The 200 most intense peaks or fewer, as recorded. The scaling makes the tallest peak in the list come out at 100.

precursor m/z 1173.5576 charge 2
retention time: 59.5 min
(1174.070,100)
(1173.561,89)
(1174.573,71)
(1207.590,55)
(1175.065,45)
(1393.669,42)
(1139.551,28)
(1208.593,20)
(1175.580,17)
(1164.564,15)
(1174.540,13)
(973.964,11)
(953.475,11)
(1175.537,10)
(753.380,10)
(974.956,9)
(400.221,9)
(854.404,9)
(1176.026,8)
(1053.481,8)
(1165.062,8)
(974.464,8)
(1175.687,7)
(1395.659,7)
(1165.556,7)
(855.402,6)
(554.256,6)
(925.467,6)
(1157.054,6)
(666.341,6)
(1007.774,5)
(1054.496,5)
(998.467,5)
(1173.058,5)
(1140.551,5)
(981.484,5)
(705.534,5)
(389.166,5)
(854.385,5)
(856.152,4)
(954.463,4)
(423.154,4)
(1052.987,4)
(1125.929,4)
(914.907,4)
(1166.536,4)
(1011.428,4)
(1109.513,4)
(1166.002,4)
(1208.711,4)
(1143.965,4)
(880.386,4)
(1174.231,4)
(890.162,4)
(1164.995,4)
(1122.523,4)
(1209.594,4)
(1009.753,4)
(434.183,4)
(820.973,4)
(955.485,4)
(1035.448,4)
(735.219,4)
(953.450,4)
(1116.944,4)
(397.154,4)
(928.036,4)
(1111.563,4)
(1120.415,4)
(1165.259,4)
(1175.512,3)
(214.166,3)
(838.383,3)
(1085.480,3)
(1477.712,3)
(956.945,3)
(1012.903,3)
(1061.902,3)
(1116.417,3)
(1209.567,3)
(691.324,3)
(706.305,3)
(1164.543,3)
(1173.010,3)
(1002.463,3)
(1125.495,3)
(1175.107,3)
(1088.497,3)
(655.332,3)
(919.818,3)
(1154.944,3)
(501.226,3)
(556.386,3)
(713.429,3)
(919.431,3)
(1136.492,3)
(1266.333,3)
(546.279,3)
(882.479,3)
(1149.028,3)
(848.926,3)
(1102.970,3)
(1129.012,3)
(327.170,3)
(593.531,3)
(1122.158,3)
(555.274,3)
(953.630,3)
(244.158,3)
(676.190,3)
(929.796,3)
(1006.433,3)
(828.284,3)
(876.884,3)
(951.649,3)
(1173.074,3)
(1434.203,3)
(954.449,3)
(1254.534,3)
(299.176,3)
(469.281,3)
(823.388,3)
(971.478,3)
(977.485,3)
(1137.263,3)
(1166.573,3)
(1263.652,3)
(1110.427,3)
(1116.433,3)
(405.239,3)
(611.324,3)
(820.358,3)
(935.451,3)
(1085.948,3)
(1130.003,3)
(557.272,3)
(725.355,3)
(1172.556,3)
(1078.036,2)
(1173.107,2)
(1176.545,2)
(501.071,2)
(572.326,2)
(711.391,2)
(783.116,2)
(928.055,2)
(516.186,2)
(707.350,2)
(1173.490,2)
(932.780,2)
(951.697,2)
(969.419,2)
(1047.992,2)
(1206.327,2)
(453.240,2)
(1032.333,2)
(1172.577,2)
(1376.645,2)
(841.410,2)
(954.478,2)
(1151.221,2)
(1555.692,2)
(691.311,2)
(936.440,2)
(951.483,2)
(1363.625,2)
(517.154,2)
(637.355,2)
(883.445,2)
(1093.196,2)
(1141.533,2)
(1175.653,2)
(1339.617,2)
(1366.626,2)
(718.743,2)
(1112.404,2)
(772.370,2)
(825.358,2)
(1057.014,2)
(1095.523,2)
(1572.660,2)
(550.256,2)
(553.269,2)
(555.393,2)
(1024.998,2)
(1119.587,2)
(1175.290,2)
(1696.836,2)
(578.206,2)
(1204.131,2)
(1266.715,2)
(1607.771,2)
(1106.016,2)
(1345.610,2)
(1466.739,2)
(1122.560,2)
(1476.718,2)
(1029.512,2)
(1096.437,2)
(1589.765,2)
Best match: [Carbamidomethyl]-ALGTPNNEVWPEVESLQDYK, 40%; none of these, 60%
Measured neutral mass: 2345.101 Da
Labelled peaks: y4 (553.27), y5 +L (666.34), y6 +S (753.38), y8 +VE (981.48), y10 +PE (1207.59), y11 +W (1393.67), y16++ (973.96), b3 +[Carbamidomethyl]-ALG (299.18), b4 +T (400.22), b6 +PN (611.32), b7 +N (725.36), b8 +E (854.40), b9 +V (953.48), b10 +W (1139.55), y11-NH3 (1376.65), b7-H2O (707.35), b9-H2O (935.45), b9-NH3 (936.44), b10-NH3 (1122.52), a10 (1111.56), parent-H2O++ (1164.56), internal PNNEV (554.26), internal PEVESL (655.33), b8 13C (855.40), y16++ 13C (974.46), b10 13C (1140.55), parent-H2O++ 13C (1165.06), parent-H2O++ 13C2 (1165.56), y10 13C (1208.59), y10 13C2 (1209.59)

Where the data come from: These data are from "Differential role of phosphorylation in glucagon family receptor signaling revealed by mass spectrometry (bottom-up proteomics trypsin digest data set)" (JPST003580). In terms of species, the sample is from Homo sapiens. Sample details: strain: FreeStyle 293-F; material: cells; treatment: glucagon (1-29); dose: 1 µM; time: 10 min. Protease for the digest: trypsin.